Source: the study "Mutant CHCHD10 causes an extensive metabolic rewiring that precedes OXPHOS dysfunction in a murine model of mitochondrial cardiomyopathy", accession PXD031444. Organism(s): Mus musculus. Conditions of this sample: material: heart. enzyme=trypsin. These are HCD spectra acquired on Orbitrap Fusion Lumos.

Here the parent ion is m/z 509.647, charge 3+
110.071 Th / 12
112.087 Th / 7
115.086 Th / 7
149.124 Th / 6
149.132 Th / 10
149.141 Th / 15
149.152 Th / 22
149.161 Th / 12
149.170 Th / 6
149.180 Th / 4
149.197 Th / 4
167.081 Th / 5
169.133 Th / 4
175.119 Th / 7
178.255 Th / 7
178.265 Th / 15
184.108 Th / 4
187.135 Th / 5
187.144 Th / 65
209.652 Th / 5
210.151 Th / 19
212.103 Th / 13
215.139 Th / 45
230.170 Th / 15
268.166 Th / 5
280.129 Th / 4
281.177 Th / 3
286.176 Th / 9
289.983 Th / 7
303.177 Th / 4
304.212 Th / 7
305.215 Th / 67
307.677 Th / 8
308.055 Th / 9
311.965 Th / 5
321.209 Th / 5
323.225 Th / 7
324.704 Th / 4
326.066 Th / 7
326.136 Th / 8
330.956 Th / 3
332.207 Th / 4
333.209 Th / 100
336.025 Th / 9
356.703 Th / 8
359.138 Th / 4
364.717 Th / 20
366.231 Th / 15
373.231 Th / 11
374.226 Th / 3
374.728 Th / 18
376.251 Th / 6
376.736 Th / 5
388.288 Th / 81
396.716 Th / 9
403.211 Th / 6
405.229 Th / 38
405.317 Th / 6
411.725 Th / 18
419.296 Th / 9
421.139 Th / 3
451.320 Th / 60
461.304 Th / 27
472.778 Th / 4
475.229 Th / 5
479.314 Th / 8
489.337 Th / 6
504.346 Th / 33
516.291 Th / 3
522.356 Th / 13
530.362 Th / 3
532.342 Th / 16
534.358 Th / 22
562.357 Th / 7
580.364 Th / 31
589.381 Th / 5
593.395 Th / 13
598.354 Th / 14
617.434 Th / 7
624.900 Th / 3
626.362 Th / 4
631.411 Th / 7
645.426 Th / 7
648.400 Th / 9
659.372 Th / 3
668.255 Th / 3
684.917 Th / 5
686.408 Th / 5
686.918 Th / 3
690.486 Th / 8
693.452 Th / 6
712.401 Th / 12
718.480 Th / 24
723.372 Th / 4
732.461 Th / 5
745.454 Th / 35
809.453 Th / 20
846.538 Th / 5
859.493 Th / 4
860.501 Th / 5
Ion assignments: 305.215 -> whole tag | 187.144 -> a2 | 451.320 -> y1 | 215.139 -> b2 | 405.229 -> y4++ | 745.454 -> y4-CH4SO | 718.480 -> b4 | 534.358 -> y2-CH4SO | 809.453 -> y4 | 598.354 -> y2 | 712.401 -> y3 | 373.231 -> y4-CH4SO++ | 648.400 -> y3-CH4SO | 396.716 -> y4-NH3++ | 286.176 -> b3 | 690.486 -> a4 | 356.703 -> y3++ | 617.434 -> LAK[+304.2071] internal | 268.166 -> b3-H2O | 324.704 -> y3-CH4SO++ | 359.138 -> PNM[+15.9949] internal
Suggested sequence: TLAK[+304.2071]PNM[+15.9949]K[+304.2071] - confident
Modified residues: a TMTpro tag on K4, oxidation on M7 and a TMTpro tag on K8
Explained intensity: 37%
Protein: Trifunctional enzyme subunit beta, mitochondrial (Hadhb, Q99JY0)
Protein's organism: Mus musculus
Order not shown by the fragments: T1-L2